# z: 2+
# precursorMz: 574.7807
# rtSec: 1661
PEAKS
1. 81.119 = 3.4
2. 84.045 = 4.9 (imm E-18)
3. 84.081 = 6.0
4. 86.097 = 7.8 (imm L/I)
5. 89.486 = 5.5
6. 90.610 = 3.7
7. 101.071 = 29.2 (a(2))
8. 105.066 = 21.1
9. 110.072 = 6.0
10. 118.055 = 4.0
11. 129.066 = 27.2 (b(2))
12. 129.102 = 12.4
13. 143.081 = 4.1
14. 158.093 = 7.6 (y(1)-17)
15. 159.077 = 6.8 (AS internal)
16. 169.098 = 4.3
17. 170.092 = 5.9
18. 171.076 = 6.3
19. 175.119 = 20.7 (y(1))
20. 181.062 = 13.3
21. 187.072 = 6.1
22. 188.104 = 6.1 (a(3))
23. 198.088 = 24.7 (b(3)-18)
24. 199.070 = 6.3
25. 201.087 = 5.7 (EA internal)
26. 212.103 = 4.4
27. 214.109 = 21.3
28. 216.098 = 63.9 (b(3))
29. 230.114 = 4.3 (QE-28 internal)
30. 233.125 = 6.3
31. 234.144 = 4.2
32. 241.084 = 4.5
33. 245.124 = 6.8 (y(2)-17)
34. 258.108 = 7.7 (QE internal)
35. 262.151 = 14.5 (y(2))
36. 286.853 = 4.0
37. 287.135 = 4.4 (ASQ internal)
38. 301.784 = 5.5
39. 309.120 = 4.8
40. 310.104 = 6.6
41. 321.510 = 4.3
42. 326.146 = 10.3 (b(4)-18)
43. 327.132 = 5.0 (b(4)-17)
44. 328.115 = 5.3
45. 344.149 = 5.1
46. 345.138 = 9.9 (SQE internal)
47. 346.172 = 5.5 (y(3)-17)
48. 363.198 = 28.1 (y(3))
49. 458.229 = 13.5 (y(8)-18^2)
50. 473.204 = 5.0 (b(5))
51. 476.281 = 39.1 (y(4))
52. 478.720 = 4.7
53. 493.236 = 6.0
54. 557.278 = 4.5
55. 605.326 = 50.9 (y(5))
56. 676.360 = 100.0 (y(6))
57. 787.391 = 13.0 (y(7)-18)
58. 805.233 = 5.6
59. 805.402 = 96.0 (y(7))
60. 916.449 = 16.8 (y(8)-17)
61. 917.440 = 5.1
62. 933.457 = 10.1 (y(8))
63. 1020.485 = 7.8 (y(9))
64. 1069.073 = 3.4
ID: GASQEAELTSR
ID confidence: 0.99
Monoisotopic mass: 1147.5469 Da
Bonds covered: 9 of 10
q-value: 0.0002
Species: Mus musculus

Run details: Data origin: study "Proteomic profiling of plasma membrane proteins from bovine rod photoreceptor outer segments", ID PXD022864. The study covers Bos taurus and Mus musculus. Sample details: material: retina serial section; section number: 5. The enzyme used for digestion was trypsin. Instrument used: Q Exactive HF. Fragmentation used: HCD.